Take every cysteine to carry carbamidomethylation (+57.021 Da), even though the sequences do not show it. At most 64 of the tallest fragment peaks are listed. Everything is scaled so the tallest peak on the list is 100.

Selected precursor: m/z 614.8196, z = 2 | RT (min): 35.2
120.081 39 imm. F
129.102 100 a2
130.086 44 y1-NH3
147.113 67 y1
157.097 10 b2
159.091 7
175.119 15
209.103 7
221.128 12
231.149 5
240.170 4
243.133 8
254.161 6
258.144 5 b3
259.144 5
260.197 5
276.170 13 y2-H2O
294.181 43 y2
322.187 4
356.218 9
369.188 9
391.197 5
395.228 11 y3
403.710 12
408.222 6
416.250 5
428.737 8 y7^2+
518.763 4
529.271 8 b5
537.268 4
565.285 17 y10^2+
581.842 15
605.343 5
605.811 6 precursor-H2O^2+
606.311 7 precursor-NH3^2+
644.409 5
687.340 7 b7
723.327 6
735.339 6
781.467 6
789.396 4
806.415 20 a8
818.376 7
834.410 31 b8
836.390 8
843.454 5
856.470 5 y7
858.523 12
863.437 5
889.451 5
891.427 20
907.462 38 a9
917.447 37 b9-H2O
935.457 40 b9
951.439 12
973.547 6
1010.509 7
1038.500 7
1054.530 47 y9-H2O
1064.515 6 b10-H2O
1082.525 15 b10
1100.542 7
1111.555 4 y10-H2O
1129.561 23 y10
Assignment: VGTDRTGFTFK
Match probability: 99%
Monoisotopic mass: 1227.6248 Da
Mass error: -0.1 ppm
Explained intensity: 70%
Bond coverage: 9 of 10
Protein: DNA replication licensing factor MCM5 (MCM5, P33992)
Position in protein: 44-54
Measured neutral mass: 1227.625 Da

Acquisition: The analysed material came from Homo sapiens. The sample: clinical group: histologically normal; time: fetal; material: ovary; extract: basic reversed-phase peptide fractionation; method: basic reversed-phase fractionation, LTQ Orbitrap Elite; fraction: 09. The digest was prepared with trypsin. The spectra were recorded with HCD fragmentation.